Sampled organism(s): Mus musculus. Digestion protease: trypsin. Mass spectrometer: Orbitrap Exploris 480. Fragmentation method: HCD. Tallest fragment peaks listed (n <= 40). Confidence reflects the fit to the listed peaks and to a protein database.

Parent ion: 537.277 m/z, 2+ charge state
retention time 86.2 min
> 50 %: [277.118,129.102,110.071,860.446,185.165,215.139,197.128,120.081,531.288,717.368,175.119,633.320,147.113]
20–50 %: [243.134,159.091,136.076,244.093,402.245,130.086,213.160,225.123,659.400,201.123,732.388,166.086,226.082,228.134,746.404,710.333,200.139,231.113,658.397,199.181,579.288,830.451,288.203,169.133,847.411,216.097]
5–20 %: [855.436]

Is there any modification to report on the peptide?
No reportable modification.

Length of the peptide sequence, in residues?
The peptide has 9 residues.

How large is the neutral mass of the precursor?
The neutral mass is 1072.539 Da, from (m/z − 1.00728) × 2.

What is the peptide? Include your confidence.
{"ENLWEVAGR": 0.90}

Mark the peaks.
175.119 (y1), 402.245 (y4), 531.288 (y5), 717.368 (y6), 830.451 (y7), 244.093 (b2), 226.082 (b2-H2O), 216.097 (a2), 228.134 (int(VAG)), 159.091 (Imm-W)

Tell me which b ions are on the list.
b2.